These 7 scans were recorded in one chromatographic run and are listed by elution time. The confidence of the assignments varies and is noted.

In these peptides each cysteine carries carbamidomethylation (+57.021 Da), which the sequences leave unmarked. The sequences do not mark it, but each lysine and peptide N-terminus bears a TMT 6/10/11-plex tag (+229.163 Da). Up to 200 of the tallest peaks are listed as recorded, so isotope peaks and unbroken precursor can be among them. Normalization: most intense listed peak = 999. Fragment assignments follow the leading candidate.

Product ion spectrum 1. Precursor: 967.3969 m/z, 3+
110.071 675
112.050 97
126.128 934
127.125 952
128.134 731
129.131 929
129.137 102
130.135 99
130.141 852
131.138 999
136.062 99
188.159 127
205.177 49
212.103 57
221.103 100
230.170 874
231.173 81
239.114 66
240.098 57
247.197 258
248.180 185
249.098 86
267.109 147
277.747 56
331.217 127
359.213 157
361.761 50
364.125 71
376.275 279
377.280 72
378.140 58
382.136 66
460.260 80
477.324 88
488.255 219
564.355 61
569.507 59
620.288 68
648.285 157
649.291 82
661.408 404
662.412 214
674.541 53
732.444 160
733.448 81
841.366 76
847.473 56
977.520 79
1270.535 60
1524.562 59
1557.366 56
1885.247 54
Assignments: 110.07: imm H | 126.13: reporter ion | 127.13: reporter ion | 128.13: reporter ion | 129.13: reporter ion | 129.14: reporter ion | 130.14: reporter ion | 130.14: reporter ion | 131.14: reporter ion | 230.17: cleaved tag | 231.17: cleaved tag isotope | 239.11: internal EH-CO | 249.10: internal EH-H2O | 267.11: internal EH | 331.22: a1 | 359.21: b1 | 364.13: internal HED-H2O | 376.28: y1 | 377.28: y1 isotope | 382.14: internal HED | 460.26: a2 | 477.32: y2 | 488.26: b2 | 564.36: y3 | 620.29: a3 | 648.29: b3 | 649.29: b3 isotope | 661.41: y4 | 662.41: y4 isotope | 732.44: y5 | 733.45: y5 isotope | 847.47: y6
Possible identities:
  EECS(+79.97)S(+79.97)TESTQQEHEDAPSTK with an M+2 precursor, 0.15
  EECS(+79.97)STES(+79.97)TQQEHEDAPSTK with an M+2 precursor, 0.15
  EECSS(+79.97)TES(+79.97)TQQEHEDAPSTK with an M+2 precursor, 0.15
  EECS(+79.97)ST(+79.97)ESTQQEHEDAPSTK with an M+2 precursor, 0.10
Positional isomers that this scan does not fully resolve.
Observed mass: 2899.169 Da (M+2 peak)

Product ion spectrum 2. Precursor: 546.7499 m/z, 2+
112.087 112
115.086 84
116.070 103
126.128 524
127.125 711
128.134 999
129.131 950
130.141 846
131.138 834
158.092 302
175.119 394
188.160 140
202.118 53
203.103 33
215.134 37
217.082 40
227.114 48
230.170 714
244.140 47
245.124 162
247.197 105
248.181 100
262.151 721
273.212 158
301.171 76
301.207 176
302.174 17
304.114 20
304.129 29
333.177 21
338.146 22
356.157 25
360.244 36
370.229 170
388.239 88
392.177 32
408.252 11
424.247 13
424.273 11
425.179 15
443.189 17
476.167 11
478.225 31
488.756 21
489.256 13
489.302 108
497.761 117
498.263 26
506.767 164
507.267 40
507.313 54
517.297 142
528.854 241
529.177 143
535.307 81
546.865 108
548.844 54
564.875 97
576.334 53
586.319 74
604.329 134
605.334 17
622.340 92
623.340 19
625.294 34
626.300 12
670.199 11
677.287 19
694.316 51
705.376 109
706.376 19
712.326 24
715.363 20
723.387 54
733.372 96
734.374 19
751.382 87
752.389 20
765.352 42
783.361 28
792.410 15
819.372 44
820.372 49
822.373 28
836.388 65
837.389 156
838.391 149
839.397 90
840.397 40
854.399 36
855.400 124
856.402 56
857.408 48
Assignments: 112.09: imm R-NH3 | 126.13: reporter ion | 127.13: reporter ion | 128.13: reporter ion | 129.13: reporter ion | 130.14: reporter ion | 131.14: reporter ion | 158.09: y1-NH3 | 175.12: y1 | 217.08: internal SE | 230.17: cleaved tag | 244.14: y2-H2O | 245.12: y2-NH3 | 262.15: y2 | 273.21: a1 | 301.21: b1 | 304.11: internal SES | 370.23: b2-H3PO4 | 478.23: y4 | 497.76: prec-H3PO4 2+ | 498.26: prec-H3PO4 2+ isotope | 517.30: b3-H3PO4 | 604.33: b4-H3PO4 | 605.33: b4-H3PO4 isotope | 625.29: y5 | 626.30: y5 isotope | 694.32: y6-H3PO4 | 733.37: b5-H3PO4 | 734.37: b5-H3PO4 isotope
Possible identities:
  AS(+79.97)FSESR, 0.95
Protein's organism: Homo sapiens
Observed mass: 1091.485 Da
Residues whose order the peaks leave open: S4-E5

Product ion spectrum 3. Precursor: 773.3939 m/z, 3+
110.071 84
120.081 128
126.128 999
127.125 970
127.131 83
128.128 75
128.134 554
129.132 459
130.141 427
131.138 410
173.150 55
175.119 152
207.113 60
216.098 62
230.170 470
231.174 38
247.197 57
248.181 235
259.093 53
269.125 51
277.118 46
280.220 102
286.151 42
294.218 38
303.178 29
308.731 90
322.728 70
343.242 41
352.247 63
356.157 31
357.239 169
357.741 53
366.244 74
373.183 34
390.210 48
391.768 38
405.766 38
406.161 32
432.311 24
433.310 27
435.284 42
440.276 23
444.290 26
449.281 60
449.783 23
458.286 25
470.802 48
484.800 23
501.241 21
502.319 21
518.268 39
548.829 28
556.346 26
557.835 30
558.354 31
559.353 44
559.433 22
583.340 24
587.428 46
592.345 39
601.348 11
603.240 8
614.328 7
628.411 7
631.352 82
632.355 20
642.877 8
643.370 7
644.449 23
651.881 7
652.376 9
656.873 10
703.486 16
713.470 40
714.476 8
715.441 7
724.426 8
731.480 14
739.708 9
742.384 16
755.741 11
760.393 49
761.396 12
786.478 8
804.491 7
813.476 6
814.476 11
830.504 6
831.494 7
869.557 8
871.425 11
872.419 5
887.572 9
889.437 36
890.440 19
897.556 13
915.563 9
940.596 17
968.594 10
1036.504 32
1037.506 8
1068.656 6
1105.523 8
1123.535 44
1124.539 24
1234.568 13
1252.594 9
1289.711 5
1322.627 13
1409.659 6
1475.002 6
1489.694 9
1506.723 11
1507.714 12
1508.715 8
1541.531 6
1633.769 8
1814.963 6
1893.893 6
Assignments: 120.08: imm F | 126.13: reporter ion | 127.13: reporter ion | 127.13: reporter ion | 128.13: reporter ion | 128.13: reporter ion | 129.13: reporter ion | 130.14: reporter ion | 131.14: reporter ion | 175.12: y1 | 230.17: cleaved tag | 231.17: cleaved tag isotope | 286.15: y2-NH3 | 294.22: b1 2+ | 303.18: y2 | 322.73: b2 2+ | 357.24: b3-H3PO4 2+ | 357.74: b3-H3PO4 2+ isotope | 373.18: y3-NH3 | 390.21: y3 | 405.77: b4-H3PO4 2+ | 406.16: internal FEE | 449.28: b5-H3PO4 2+ | 449.78: b5-H3PO4 2+ isotope | 484.80: b6-H3PO4 2+ | 501.24: y4-NH3 | 518.27: y4 | 548.83: b7-H3PO4 2+ | 559.43: a1 | 587.43: b1 | 592.35: b8-H3PO4 2+ | 614.33: y5-NH3 | 631.35: y5 | 632.36: y5 isotope | 644.45: b2 | 713.47: b3-H3PO4 | 714.48: b3-H3PO4 isotope | 742.38: y6-H2O | 760.39: y6 | 761.40: y6 isotope | 871.43: y7-H2O | 889.44: y7 | 890.44: y7 isotope | 897.56: b5-H3PO4 | 968.59: b6-H3PO4 | 1036.50: y8 | 1037.51: y8 isotope | 1105.52: y9-H2O | 1123.54: y9 | 1124.54: y9 isotope | 1234.57: y10-NH3 | 1322.63: y11 | 1409.66: y12 | 1489.69: y13-NH3 | 1506.72: y13 | 1507.71: y13 isotope | 1508.72: y13 2nd isotope
Possible identities:
  KGS(+79.97)PSAQSFEELQSQR with an M+1 precursor, 0.99
Protein's organism: Homo sapiens
Observed mass: 2317.160 Da (M+1 peak)
Residues whose order the peaks leave open: A6-Q7

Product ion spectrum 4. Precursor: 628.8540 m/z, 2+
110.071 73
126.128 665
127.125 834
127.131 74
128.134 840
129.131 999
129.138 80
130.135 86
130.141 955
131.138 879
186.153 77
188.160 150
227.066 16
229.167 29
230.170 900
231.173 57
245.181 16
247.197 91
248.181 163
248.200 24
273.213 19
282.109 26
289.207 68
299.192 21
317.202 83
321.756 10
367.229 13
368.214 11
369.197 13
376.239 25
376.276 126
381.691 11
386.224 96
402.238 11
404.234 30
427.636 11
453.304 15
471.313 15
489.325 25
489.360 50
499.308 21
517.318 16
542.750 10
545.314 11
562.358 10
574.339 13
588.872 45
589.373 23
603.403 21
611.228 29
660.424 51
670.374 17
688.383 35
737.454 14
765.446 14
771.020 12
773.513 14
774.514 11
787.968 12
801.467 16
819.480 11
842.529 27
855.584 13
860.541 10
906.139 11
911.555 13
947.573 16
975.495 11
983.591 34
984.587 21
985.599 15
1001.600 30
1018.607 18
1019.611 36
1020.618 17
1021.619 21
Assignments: 126.13: reporter ion | 127.13: reporter ion | 127.13: reporter ion | 128.13: reporter ion | 129.13: reporter ion | 129.14: reporter ion | 130.14: reporter ion | 130.14: reporter ion | 131.14: reporter ion | 230.17: cleaved tag | 231.17: cleaved tag isotope | 289.21: a1 | 317.20: b1 | 376.28: y1 | 386.22: b2-H3PO4 | 489.36: y2 | 499.31: b3-H3PO4 | 603.40: y3 | 660.42: y4 | 670.37: b5-H3PO4 | 773.51: y5 | 774.51: y5 isotope | 842.53: y6-H3PO4
Possible identities:
  SS(+79.97)LGNLK, 0.75
  S(+79.97)SLGNLK, 0.25
Positional isomers that this scan does not fully resolve.
Protein's organism: Homo sapiens
Observed mass: 1255.693 Da

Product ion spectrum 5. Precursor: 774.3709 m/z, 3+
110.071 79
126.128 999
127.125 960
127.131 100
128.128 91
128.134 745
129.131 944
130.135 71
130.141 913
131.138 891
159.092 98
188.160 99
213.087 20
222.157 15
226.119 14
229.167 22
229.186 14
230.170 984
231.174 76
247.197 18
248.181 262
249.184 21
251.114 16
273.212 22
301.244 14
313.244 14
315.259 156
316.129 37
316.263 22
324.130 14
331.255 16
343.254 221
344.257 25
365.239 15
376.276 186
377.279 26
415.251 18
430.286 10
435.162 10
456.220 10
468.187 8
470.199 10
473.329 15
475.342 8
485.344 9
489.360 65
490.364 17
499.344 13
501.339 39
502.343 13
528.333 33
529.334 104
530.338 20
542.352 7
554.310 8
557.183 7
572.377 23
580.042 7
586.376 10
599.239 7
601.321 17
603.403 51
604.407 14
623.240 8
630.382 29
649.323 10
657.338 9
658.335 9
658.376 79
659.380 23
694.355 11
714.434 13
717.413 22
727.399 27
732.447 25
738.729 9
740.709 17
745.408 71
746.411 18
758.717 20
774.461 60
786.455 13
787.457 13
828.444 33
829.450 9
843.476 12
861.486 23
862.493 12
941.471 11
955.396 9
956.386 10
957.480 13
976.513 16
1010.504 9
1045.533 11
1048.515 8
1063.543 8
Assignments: 126.13: reporter ion | 127.13: reporter ion | 127.13: reporter ion | 128.13: reporter ion | 128.13: reporter ion | 129.13: reporter ion | 130.14: reporter ion | 130.14: reporter ion | 131.14: reporter ion | 159.09: imm W | 230.17: cleaved tag | 231.17: cleaved tag isotope | 315.26: a1 | 316.26: a1 isotope | 343.25: b1 | 344.26: b1 isotope | 376.28: y1 | 377.28: y1 isotope | 489.36: y2 | 490.36: y2 isotope | 501.34: a2 | 502.34: a2 isotope | 529.33: b2 | 530.34: b2 isotope | 586.38: y3-NH3 | 601.32: y8-H3PO4 2+ | 603.40: y3 | 604.41: y3 isotope | 630.38: a3 | 658.38: b3 | 659.38: b3 isotope | 714.43: y4-H2O | 717.41: a4 | 727.40: b4-H2O | 732.45: y4 | 745.41: b4 | 746.41: b4 isotope | 828.44: b5-CH4SO | 829.45: b5-CH4SO isotope | 843.48: y5-H2O | 861.49: y5 | 862.49: y5 isotope | 976.51: y6 | 1045.53: y7-H3PO4
Possible identities:
  LWESM(+15.99)ERS(+79.97)DEENLK with an M+1 precursor, 0.98
Protein's organism: Homo sapiens
Observed mass: 2320.091 Da (M+1 peak)
Residues whose order the peaks leave open: M5-S8

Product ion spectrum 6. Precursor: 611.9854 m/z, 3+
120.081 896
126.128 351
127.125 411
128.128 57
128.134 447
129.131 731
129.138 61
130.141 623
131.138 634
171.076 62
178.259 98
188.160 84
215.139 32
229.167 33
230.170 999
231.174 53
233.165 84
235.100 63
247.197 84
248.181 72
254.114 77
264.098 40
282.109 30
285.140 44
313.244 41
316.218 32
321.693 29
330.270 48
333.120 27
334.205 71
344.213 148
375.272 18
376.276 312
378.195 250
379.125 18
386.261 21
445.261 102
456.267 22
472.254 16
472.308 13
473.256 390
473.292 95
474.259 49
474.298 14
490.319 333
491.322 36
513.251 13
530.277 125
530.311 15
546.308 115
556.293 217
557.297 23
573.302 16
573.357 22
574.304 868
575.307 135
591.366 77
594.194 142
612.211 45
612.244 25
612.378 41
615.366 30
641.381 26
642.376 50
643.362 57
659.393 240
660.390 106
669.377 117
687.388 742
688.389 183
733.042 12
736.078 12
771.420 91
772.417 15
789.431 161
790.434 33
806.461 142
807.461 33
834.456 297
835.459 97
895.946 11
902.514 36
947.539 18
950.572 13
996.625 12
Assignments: 120.08: imm F | 126.13: reporter ion | 127.13: reporter ion | 128.13: reporter ion | 128.13: reporter ion | 129.13: reporter ion | 129.14: reporter ion | 130.14: reporter ion | 131.14: reporter ion | 215.14: internal TL | 230.17: cleaved tag | 231.17: cleaved tag isotope | 316.22: a1 | 344.21: b1 | 376.28: y1 | 445.26: a2 | 472.31: y2-H2O | 473.26: b2 | 473.29: y2-NH3 | 474.26: b2 isotope | 474.30: y2-NH3 isotope | 490.32: y2 | 491.32: y2 isotope | 546.31: a3 | 556.29: b3-H2O | 557.30: b3-H2O isotope | 573.36: y3-H2O | 574.30: b3 | 575.31: b3 isotope | 591.37: y3 | 659.39: a4 | 660.39: a4 isotope | 669.38: b4-H2O | 687.39: b4 | 688.39: b4 isotope | 789.43: y5-H3PO4 | 790.43: y5-H3PO4 isotope | 806.46: a5 | 807.46: a5 isotope | 834.46: b5 | 835.46: b5 isotope | 902.51: y6-H3PO4 | 947.54: b6
Possible identities:
  NETLFLES(+79.97)TNK, 0.98
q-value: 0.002
Observed mass: 1832.934 Da
Residues whose order the peaks leave open: E7-S8

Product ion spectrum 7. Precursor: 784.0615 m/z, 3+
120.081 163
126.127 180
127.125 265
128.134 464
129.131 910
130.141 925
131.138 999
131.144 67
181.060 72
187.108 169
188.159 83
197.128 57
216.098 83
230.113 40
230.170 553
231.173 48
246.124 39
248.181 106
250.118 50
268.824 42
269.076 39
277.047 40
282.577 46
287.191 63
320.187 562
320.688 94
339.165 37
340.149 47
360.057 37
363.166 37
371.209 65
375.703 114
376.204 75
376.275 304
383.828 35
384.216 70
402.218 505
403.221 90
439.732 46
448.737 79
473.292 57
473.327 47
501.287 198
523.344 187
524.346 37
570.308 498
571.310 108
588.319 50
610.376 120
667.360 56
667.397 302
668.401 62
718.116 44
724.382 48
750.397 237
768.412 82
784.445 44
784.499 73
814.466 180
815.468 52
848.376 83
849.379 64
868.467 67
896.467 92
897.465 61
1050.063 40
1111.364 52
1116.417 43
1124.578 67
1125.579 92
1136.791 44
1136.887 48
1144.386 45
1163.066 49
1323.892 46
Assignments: 120.08: imm F | 126.13: reporter ion | 127.13: reporter ion | 128.13: reporter ion | 129.13: reporter ion | 130.14: reporter ion | 131.14: reporter ion | 131.14: reporter ion | 187.11: internal VS | 216.10: internal SQ | 230.11: internal TQ | 230.17: cleaved tag | 231.17: cleaved tag isotope | 287.19: b1 | 363.17: internal SQF | 376.28: y1 | 402.22: b2 | 403.22: b2 isotope | 473.29: a3 | 501.29: b3 | 523.34: y2 | 524.35: y2 isotope | 570.31: b4-H3PO4 | 571.31: b4-H3PO4 isotope | 610.38: y3 | 667.36: b5-H3PO4 | 667.40: y4 | 668.40: y4 isotope | 768.41: b6-H3PO4 | 814.47: y5 | 815.47: y5 isotope | 848.38: b6-H2O | 849.38: b6-H2O isotope | 896.47: b7-H3PO4 | 897.47: b7-H3PO4 isotope | 1124.58: b9-H3PO4 | 1125.58: b9-H3PO4 isotope
Possible identities:
  GDVS(+79.97)PTQIDVSQFGSFK, 0.80
  GDVSPT(+79.97)QIDVSQFGSFK, 0.20
Positional isomers that this scan does not fully resolve.
Protein's organism: Homo sapiens
Observed mass: 2349.163 Da

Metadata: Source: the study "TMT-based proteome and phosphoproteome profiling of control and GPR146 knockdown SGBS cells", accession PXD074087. Taxonomy: Homo sapiens. Sample conditions: strain: SGBS; material: preadipocyte cells; extract: TiO2-enriched phosphopeptides; multiplexed conditions: control and GPR146 knockdown, 3 replicates each. The digestion used trypsin. How were the spectra acquired? On Orbitrap Fusion Lumos, using HCD.